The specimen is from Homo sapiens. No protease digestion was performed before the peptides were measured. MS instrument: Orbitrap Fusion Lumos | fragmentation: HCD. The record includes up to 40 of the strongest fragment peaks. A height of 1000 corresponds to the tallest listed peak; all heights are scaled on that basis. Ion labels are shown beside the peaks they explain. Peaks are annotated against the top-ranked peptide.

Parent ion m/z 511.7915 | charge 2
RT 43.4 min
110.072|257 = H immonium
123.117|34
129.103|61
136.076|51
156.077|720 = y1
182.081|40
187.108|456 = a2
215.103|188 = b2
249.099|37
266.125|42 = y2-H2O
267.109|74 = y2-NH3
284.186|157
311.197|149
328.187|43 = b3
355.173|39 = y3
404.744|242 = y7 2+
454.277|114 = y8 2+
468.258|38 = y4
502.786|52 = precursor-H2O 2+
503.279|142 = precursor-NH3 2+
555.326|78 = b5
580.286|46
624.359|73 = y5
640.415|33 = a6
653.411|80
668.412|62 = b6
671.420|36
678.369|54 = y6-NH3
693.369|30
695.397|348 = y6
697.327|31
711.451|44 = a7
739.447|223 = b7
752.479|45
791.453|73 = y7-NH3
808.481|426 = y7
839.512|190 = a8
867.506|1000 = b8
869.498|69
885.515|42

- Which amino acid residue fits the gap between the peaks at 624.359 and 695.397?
  That is a gap of 71.038, so it matches alanine (A) (residue mass 71.037).

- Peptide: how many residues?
  It contains 9 residues.

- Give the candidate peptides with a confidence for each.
  DVIARIAQH
Confidence: 0.99

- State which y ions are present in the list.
  y1, y3, y4, y5, y6, y7 and y8.